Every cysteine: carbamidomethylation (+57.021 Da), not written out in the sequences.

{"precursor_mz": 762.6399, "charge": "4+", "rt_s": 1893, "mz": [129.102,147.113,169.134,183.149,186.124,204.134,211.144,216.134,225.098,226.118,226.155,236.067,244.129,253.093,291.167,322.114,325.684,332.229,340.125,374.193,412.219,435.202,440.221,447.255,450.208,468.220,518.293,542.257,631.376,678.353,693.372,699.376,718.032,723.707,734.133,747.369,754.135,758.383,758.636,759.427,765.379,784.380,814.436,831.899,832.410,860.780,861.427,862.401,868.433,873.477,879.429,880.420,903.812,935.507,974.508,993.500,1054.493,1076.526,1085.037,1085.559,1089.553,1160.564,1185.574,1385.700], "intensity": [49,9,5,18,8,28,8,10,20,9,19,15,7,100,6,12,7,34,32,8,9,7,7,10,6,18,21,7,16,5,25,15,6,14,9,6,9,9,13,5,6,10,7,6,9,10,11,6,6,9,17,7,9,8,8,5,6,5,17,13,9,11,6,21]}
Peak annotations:
  147.113 y1 +K
  204.134 y2 +G
  332.229 y3 +K
  447.255 y4 +D
  518.293 y5 +A
  631.376 y6 +L
  873.477 y8 +NQ
  1089.553 y10 +DT
  693.372 y13 2+ +PKA
  814.436 y15 2+ +EL
  935.507 y17 2+ +NK
  723.707 y20 3+ +PSD
  860.780 y24 3+
  253.093 b2 +DH
  340.125 b3 +S
  468.220 b4 +K
  678.353 b6 +PI
  879.429 b8 +SN
  440.221 b8 2+
  831.899 b15 2+
  129.102 y1-H2O
  186.124 y2-H2O
  322.114 b3-H2O
  450.208 b4-H2O
  374.193 b7-H2O 2+
  861.427 b8-H2O
  862.401 b8-NH3
  225.098 a2
  758.383 precursor-NH3 4+
  183.149 internal PI-CO
  211.144 internal PI
  216.134 internal SK
  226.155 internal KP
  244.129 internal DK
  412.219 internal PISN
  542.257 internal PSDNK
  758.636 precursor-NH3 4+ M+1
Candidates:
  DHSKPISNPSDNKELPKADTNQLADKGK (secure, 99%)
PTMs: none | Monoisotopic mass: 3046.5320 Da | Precursor error: -0.5 ppm | Share of listed intensity explained: 72% | Protein: Trans-Golgi network integral membrane protein 2 (TGOLN2, O43493) | Taxon: Homo sapiens | Measured neutral mass: 3046.530 Da | Order not shown by the fragments: D1-H2, P5-I6, S7-N8, P9-D11, N12-K13, E14-L15, P16-A18, D19-T20, N21-Q22

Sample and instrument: The sample was prepared from Homo sapiens. Sample conditions: clinical group: histologically normal; time: fetal; material: liver; extract: basic reversed-phase peptide fractionation; method: basic reversed-phase fractionation, LTQ Orbitrap Elite; fraction: 17. The proteins were cleaved with trypsin. Method used for fragmentation: HCD.